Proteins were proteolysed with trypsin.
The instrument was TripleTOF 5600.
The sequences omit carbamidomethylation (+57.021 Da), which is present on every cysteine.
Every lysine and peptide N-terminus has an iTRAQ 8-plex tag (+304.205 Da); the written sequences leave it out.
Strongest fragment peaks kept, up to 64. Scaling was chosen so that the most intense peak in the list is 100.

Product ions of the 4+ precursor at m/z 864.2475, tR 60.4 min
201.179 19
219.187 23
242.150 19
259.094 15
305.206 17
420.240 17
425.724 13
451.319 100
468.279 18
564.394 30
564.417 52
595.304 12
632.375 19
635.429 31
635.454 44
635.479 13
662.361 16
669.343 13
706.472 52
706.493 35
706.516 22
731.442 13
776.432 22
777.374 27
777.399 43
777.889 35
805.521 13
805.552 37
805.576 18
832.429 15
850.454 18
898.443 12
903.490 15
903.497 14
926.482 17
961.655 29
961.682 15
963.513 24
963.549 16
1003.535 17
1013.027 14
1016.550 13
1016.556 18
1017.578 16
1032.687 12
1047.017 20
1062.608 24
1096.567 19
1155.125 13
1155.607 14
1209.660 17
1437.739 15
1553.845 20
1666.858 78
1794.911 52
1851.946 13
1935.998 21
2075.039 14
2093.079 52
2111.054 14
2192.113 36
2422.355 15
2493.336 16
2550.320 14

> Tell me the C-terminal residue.
Lysine, symbol K.

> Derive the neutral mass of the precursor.
Using (m/z − 1.00728) × 4, the mass is 3452.961 Da.

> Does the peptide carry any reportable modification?
No, none to report.

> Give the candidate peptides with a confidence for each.
1. YGTSHLVFNDDIQGTASVVLAGVVAALK | very strong

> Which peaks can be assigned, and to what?
mz,ion
451.319,y1
564.394,y2
635.429,y3
706.472,y4
805.552,y5
961.655,y7
1032.687,y8
468.279,b1
850.454,b5
425.724,b5^2
963.513,b6
1062.608,b7
1209.660,b8
662.361,b9^2
777.374,b11^2
1666.858,b12
1794.911,b13
1851.946,b14
926.482,b14^2
2111.054,b17
2493.336,b21
2550.320,b22
832.429,b5-H2O
2093.079,b17-H2O
1047.017,b17-H2O^2
2192.113,b18-H2O
1096.567,b18-H2O^2
242.150,int(IQ)

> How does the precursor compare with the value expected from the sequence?
+13.9 ppm, based on a calculated m/z of 864.2355.